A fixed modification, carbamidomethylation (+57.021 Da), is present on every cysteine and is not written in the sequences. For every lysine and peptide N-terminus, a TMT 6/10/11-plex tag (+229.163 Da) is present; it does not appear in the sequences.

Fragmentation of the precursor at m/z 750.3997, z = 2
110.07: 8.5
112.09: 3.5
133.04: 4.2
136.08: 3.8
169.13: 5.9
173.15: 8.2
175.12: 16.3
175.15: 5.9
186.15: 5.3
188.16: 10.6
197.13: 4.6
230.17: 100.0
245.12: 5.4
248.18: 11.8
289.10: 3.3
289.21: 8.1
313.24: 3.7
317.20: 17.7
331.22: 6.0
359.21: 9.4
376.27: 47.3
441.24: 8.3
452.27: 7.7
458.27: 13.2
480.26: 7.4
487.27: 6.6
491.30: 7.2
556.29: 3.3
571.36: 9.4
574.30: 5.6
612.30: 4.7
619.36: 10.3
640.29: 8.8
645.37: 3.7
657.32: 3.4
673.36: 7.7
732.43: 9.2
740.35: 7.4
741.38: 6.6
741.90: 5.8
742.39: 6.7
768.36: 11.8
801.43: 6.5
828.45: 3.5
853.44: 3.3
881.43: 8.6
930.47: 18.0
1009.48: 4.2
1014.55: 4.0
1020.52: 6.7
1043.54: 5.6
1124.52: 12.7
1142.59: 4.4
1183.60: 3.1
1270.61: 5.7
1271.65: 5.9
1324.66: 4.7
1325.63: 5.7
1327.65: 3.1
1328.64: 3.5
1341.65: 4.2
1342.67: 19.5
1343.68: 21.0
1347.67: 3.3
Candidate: SYCQLQDK
P(correct): 0.99
Other contenders: none
Molecular formula: C59[13C]8H108N14[15N]2O20S
Monoisotopic mass: 1498.7856 Da
Precursor error: -0.5 ppm
Explained intensity: 49%
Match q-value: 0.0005
Organism: Bos taurus
Neutral mass: 1498.785 Da
Order not shown by the fragments: none
Annotated peaks: C(cam) immonium (133.04), Y immonium (136.08), tag ion (230.17), a1 (289.21), b1 (317.20), y1 (376.27), a2 (452.27), b2 (480.26), y2 (491.30), a3 (612.30), y3 (619.36), b3 (640.29), y4 (732.43), a4 (740.35), b4 (768.36), a5 (853.44), b5 (881.43), b6 (1009.48), y6 (1020.52), b7 (1124.52), y7 (1183.60)

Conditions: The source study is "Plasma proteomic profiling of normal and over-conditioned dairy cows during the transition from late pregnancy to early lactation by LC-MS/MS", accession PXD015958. Derived from Bos taurus. Sample conditions: strain: Holstein; material: blood plasma. Proteins were proteolysed with trypsin. The peptides were measured on Q Exactive Plus.